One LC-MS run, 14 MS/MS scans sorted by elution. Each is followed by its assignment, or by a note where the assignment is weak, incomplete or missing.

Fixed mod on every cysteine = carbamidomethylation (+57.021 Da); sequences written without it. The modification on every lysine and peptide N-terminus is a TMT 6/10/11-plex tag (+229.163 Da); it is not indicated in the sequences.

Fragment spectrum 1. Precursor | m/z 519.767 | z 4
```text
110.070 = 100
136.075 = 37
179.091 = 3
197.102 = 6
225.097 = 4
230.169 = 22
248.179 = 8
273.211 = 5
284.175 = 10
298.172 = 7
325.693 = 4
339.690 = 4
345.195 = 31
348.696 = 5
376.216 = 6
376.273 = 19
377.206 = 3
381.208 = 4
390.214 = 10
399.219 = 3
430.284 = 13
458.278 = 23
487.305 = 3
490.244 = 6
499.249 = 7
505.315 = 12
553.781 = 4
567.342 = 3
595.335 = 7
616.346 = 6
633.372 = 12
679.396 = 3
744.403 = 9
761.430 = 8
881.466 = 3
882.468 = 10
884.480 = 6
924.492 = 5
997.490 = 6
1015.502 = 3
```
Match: DLHTTMSHYQQEK 99%
Molecular formula: C84[13C]8H144N22[15N]2O28S | Calculated monoisotopic mass: 2075.0512 Da | Matched intensity: 83% | Cleavages seen: 11 of 12 | Observed mass: 2075.039 Da
Peak labels:
mz,ion
376.273,y1
505.315,y2
633.372,y3
761.430,y4
924.492,y5
345.195,b1
458.278,b2
595.335,b3
298.172,b3++
348.696,b4++
399.219,b5++
1015.502,b7
487.305,y2-H2O
616.346,y3-NH3
744.403,y4-NH3
339.690,b4-H2O++
390.214,b5-H2O++
997.490,b7-H2O
499.249,b7-H2O++
430.284,a2
567.342,a3
197.102,int(SH-CO)
225.097,int(SH)
110.070,Imm-H
136.075,Imm-Y
230.169,cleaved tag

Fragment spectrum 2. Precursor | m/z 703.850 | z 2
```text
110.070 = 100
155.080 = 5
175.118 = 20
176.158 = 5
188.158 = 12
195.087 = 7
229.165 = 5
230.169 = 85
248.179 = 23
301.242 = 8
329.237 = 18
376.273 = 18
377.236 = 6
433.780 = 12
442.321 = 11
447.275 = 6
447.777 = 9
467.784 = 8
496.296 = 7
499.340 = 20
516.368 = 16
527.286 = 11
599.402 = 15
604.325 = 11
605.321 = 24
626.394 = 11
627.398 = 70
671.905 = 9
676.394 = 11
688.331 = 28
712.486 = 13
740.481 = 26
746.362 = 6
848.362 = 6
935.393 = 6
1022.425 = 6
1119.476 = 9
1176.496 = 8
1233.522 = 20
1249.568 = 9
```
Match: SWNETFHTR 90%
Molecular formula: C60[13C]4H92N17[15N]O18 | Calculated monoisotopic mass: 1405.6942 Da | Matched intensity: 30% | Cleavages seen: 2 of 8 | Observed mass: 1405.685 Da
Peak labels:
mz,ion
175.118,y1
746.362,b4
110.070,Imm-H
230.169,cleaved tag

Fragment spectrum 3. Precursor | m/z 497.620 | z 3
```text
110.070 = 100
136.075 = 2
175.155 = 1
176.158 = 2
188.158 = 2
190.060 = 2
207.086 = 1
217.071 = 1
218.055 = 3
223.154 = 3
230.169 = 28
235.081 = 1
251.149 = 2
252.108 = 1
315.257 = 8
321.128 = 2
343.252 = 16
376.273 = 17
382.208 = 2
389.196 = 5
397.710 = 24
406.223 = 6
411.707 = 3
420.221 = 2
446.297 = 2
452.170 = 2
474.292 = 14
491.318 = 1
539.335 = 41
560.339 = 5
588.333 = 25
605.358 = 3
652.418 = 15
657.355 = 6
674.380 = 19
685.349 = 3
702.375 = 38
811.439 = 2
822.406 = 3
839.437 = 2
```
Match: IMNNHLYK 99%
Molecular formula: C62[13C]8H113N15[15N]2O16S | Calculated monoisotopic mass: 1489.8481 Da | Matched intensity: 85% | Cleavages seen: 7 of 7 | Observed mass: 1489.838 Da
Peak labels:
mz,ion
376.273,y1
539.335,y2
652.418,y3
343.252,b1
474.292,b2
588.333,b3
702.375,b4
839.437,b5
420.221,b5++
685.349,b4-NH3
822.406,b5-NH3
411.707,b5-NH3++
315.257,a1
446.297,a2
560.339,a3
674.380,a4
811.439,a5
223.154,int(HL-CO)
251.149,int(HL)
252.108,int(NH)
110.070,Imm-H
136.075,Imm-Y
230.169,cleaved tag

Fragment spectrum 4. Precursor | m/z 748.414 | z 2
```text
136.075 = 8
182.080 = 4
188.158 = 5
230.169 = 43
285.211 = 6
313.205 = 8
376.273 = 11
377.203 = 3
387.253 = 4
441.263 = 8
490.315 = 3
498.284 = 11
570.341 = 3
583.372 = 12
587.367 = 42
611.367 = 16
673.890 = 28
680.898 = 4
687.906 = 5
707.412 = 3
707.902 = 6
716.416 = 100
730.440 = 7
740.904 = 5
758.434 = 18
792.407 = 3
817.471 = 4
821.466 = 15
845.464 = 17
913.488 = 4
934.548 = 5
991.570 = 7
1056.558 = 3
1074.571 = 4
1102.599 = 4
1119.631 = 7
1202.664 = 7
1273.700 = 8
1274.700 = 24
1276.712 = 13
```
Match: M[+15.9949]QGLFSPNK 99%
Molecular formula: C61[13C]8H112N14[15N]2O18S | Calculated monoisotopic mass: 1494.8270 Da | Matched intensity: 65% | Cleavages seen: 7 of 8 | Observed mass: 1494.813 Da
Peak labels:
mz,ion
376.273,y1
490.315,y2
587.367,y3
821.466,y5
934.548,y6
991.570,y7
1119.631,y8
377.203,b1
570.341,y3-NH3
1102.599,y8-NH3
441.263,b2-CH4SO
498.284,b3-CH4SO
611.367,b4-CH4SO
758.434,b5-CH4SO
845.464,b6-CH4SO
1056.558,b8-CH4SO
716.416,prec-CH4SO++
230.169,cleaved tag

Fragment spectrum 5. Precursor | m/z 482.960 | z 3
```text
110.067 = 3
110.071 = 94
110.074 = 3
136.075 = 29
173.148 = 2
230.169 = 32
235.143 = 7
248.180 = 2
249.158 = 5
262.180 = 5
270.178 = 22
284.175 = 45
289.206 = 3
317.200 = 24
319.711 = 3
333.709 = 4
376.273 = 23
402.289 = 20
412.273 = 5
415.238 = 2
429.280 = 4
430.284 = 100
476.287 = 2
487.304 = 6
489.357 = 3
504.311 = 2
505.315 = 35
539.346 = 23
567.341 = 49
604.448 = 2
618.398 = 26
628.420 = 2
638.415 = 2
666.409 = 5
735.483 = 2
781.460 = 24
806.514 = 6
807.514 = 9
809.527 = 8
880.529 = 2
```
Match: SLHVYLEK 99%
Molecular formula: C62[13C]8H113N13[15N]2O17 | Calculated monoisotopic mass: 1445.8648 Da | Matched intensity: 86% | Cleavages seen: 7 of 7 | Observed mass: 1445.858 Da
Peak labels:
mz,ion
376.273,y1
505.315,y2
618.398,y3
781.460,y4
880.529,y5
317.200,b1
430.284,b2
567.341,b3
284.175,b3++
666.409,b4
333.709,b4++
415.238,b5++
487.304,y2-H2O
412.273,b2-H2O
289.206,a1
402.289,a2
539.346,a3
638.415,a4
110.071,Imm-H
136.075,Imm-Y
230.169,cleaved tag

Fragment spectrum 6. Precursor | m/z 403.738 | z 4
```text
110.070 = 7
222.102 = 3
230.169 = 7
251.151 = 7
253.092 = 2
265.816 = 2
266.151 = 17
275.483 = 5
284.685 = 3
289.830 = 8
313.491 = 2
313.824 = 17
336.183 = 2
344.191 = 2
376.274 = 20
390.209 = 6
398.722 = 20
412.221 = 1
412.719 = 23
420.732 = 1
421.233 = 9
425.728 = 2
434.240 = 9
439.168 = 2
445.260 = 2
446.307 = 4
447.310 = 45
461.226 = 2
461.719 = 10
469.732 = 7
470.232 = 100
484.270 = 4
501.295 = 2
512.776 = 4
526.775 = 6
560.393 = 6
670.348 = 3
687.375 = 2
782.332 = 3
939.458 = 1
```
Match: RDWHDLIAK 99%
Molecular formula: C68[13C]8H120N18[15N]2O18 | Calculated monoisotopic mass: 1610.9299 Da | Matched intensity: 73% | Cleavages seen: 7 of 8 | Observed mass: 1610.923 Da
Peak labels:
mz,ion
376.274,y1
447.310,y2
560.393,y3
501.295,b2
251.151,b2++
687.375,b3
344.191,b3++
412.719,b4++
275.483,b4+++
939.458,b5
470.232,b5++
313.824,b5+++
526.775,b6++
484.270,b2-NH3
670.348,b3-NH3
461.226,b5-H2O++
461.719,b5-NH3++
253.092,int(HD)
439.168,int(DWH)
110.070,Imm-H
230.169,cleaved tag

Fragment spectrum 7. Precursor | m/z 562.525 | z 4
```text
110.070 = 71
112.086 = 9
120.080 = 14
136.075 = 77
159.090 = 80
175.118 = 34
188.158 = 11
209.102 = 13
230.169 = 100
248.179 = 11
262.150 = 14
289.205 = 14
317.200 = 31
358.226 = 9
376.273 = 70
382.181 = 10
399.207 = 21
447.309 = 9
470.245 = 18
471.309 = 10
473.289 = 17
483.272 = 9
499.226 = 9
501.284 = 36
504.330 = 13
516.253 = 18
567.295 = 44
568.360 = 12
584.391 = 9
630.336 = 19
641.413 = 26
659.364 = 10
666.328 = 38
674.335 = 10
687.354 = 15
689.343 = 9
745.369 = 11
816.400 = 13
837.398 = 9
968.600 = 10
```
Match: SPSWEPFRDWYPAHSR 99%
Molecular formula: C102[13C]4H144N27[15N]O27 | Calculated monoisotopic mass: 2246.0860 Da | Matched intensity: 73% | Cleavages seen: 10 of 15 | Observed mass: 2246.071 Da
Peak labels:
mz,ion
175.118,y1
262.150,y2
399.207,y3
470.245,y4
567.295,y5
317.200,b1
501.284,b3
687.354,b4
816.400,b5
666.328,b9++
382.181,y3-NH3
483.272,b3-H2O
289.205,a1
473.289,a3
659.364,a4
209.102,int(AH)
516.253,int(PFRD)
110.070,Imm-H
112.086,Imm-R-NH3
120.080,Imm-F
136.075,Imm-Y
159.090,Imm-W
230.169,cleaved tag

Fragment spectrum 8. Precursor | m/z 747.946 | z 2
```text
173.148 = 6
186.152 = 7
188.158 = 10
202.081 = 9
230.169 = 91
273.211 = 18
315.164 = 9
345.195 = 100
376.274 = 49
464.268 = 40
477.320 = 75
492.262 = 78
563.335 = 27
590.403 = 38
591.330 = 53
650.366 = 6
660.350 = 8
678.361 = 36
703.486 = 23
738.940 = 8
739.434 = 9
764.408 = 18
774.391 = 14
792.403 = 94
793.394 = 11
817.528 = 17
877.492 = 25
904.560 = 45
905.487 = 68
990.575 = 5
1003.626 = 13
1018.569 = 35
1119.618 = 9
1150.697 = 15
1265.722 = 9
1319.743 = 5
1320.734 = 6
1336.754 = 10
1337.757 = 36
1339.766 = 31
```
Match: DFVSNLITK 50%; else DFVSNLLTK 50%
Observed mass: 1493.877 Da
Peak labels for the first candidate:
mz,ion
376.274,y1
477.320,y2
590.403,y3
703.486,y4
817.528,y5
904.560,y6
1003.626,y7
1150.697,y8
345.195,b1
492.262,b2
591.330,b3
678.361,b4
792.403,b5
905.487,b6
1018.569,b7
1119.618,b8
660.350,b4-H2O
774.391,b5-H2O
464.268,a2
563.335,a3
650.366,a4
764.408,a5
877.492,a6
990.575,a7
738.940,prec-H2O++
739.434,prec-NH3++
202.081,int(SN)
315.164,int(SNL)
230.169,cleaved tag

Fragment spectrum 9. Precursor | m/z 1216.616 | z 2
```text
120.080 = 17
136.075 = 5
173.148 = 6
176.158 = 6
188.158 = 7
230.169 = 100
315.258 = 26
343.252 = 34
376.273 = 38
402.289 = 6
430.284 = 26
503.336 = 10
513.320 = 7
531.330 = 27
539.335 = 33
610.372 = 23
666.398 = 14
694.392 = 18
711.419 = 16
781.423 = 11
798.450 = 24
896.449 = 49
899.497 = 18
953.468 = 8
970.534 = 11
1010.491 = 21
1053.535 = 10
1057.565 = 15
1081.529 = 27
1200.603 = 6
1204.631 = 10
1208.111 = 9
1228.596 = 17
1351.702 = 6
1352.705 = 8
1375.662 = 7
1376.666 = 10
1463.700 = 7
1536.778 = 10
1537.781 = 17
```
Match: LSTYSDGGAFFSATSTAYK 99%
Molecular formula: C105[13C]8H168N22[15N]2O35 | Calculated monoisotopic mass: 2431.2313 Da | Matched intensity: 96% | Cleavages seen: 18 of 18 | Observed mass: 2431.217 Da
Peak labels:
mz,ion
376.273,y1
539.335,y2
610.372,y3
711.419,y4
798.450,y5
899.497,y6
970.534,y7
1057.565,y8
1204.631,y9
1351.702,y10
1536.778,y13
343.252,b1
430.284,b2
531.330,b3
694.392,b4
781.423,b5
896.449,b6
953.468,b7
1010.491,b8
1081.529,b9
1228.596,b10
1375.662,b11
513.320,b3-H2O
315.258,a1
402.289,a2
503.336,a3
666.398,a4
1053.535,a9
1200.603,a10
1208.111,prec-NH3++
120.080,Imm-F
136.075,Imm-Y
230.169,cleaved tag
1352.705,y10 isotope
1376.666,b11 isotope
1537.781,y13 isotope

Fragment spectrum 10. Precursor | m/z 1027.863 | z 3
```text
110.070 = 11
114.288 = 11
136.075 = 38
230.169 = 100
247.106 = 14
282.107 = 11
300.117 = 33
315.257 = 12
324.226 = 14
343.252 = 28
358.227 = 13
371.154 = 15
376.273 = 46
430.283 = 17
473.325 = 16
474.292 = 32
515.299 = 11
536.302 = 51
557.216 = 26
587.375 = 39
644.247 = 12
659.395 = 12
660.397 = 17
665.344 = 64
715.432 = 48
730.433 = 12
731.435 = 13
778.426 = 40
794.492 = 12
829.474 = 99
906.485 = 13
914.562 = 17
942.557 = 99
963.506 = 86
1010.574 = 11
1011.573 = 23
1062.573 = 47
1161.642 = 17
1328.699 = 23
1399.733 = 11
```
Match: LMLQNISPSDAGEYTAVVGQLECK 99%
Molecular formula: C128[13C]8H223N31[15N]2O43S2 | Calculated monoisotopic mass: 3080.5928 Da | Matched intensity: 84% | Cleavages seen: 16 of 23 | Observed mass: 3080.567 Da
Peak labels:
mz,ion
376.273,y1
536.302,y2
665.344,y3
778.426,y4
906.485,y5
963.506,y6
1062.573,y7
1161.642,y8
343.252,b1
474.292,b2
587.375,b3
715.432,b4
829.474,b5
942.557,b6
1328.699,b10
1399.733,b11
1011.573,b7-H2O
315.257,a1
914.562,a6
282.107,int(PSD-H2O)
300.117,int(PSD)
371.154,int(PSDA)
557.216,int(PSDAGE)
136.075,Imm-Y
230.169,cleaved tag

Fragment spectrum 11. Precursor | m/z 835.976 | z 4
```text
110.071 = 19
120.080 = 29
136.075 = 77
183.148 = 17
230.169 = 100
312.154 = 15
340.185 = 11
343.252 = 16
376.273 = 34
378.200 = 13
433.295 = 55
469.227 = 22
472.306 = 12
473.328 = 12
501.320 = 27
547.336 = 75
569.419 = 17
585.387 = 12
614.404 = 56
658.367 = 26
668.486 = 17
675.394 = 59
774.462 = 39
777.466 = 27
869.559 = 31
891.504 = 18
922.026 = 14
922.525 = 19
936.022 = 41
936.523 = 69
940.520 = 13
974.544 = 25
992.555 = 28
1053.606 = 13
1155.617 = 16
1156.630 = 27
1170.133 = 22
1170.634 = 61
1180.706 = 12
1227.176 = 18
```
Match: no peptide assigned
Observed mass: 3339.875 Da

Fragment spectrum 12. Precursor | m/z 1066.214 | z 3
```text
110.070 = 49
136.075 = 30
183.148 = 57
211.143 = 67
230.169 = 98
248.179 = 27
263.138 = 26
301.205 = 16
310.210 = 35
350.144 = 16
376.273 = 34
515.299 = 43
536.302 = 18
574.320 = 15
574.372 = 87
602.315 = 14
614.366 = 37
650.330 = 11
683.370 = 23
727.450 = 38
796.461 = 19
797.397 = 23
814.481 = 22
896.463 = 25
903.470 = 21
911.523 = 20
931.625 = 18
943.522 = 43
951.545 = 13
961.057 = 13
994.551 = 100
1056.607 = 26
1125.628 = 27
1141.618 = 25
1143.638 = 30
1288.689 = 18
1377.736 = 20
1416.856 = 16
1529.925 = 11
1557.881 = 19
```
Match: AVDVLSELSYAPMTPDHFPTLFCK 99%
Molecular formula: C141[13C]8H228N30[15N]2O41S2 | Calculated monoisotopic mass: 3195.6390 Da | Matched intensity: 59% | Cleavages seen: 15 of 23 | Observed mass: 3195.620 Da
Peak labels:
mz,ion
376.273,y1
536.302,y2
683.370,y3
796.461,y4
994.551,y6
1141.618,y7
301.205,b1
515.299,b3
614.366,b4
727.450,b5
814.481,b6
943.522,b7
1056.607,b8
1143.638,b9
1377.736,b11
1125.628,b9-H2O
1288.689,b10-H2O
350.144,int(PDH)
110.070,Imm-H
136.075,Imm-Y
230.169,cleaved tag

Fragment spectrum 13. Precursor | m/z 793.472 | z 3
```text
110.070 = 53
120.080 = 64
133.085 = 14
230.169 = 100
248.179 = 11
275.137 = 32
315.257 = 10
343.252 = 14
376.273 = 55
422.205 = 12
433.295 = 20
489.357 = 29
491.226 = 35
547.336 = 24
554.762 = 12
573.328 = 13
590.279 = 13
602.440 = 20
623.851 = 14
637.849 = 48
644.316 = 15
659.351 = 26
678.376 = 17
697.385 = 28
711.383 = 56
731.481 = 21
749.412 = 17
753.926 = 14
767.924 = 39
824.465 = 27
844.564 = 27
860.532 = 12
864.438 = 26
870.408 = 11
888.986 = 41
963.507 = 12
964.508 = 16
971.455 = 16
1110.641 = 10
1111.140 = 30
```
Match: LSNDKEEFILEILK 99%
Molecular formula: C101[13C]12H187N20[15N]3O31 | Calculated monoisotopic mass: 2377.4077 Da | Matched intensity: 57% | Cleavages seen: 10 of 13 | Observed mass: 2377.394 Da
Peak labels:
mz,ion
376.273,y1
489.357,y2
602.440,y3
731.481,y4
844.564,y5
860.532,y10++
343.252,b1
659.351,b4
573.328,b6++
637.849,b7++
711.383,b8++
767.924,b9++
824.465,b10++
888.986,b11++
315.257,a1
120.080,Imm-F
230.169,cleaved tag

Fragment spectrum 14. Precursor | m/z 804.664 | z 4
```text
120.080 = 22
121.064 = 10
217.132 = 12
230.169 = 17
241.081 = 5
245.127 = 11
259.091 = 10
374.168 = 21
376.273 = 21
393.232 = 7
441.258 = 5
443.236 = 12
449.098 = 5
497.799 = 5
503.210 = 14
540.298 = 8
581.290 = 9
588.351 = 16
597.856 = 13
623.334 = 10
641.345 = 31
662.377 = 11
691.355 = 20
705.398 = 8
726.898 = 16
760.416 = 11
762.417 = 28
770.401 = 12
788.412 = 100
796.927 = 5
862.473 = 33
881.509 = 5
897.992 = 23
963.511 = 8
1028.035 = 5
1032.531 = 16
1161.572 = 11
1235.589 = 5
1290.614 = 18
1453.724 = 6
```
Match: YFTFPFEEMALSAEESLLHRPDK 99%
Molecular formula: C143[13C]8H225N31[15N]2O42S | Calculated monoisotopic mass: 3214.6415 Da | Matched intensity: 88% | Cleavages seen: 17 of 22 | Observed mass: 3214.627 Da
Peak labels:
mz,ion
376.273,y1
588.351,y3
881.509,y5
441.258,y5++
497.799,y6++
597.856,y8++
662.377,y9++
726.898,y10++
762.417,y11++
862.473,y13++
897.992,y14++
963.511,y15++
1028.035,y16++
393.232,b1
540.298,b2
641.345,b3
788.412,b4
1032.531,b6
1161.572,b7
1290.614,b8
796.927,y12-H2O++
623.334,b3-H2O
770.401,b4-H2O
760.416,a4
217.132,int(FP-CO)
241.081,int(EE-H2O)
245.127,int(FP)
259.091,int(EE)
374.168,int(PFE)
503.210,int(PFEE)
120.080,Imm-F
230.169,cleaved tag

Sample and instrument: They suggest casein labelled with tandem mass tags (TMT) and measured in four runs, possibly as a method or standard test. The peptides result from digestion with trypsin. Fragmentation was done with HCD.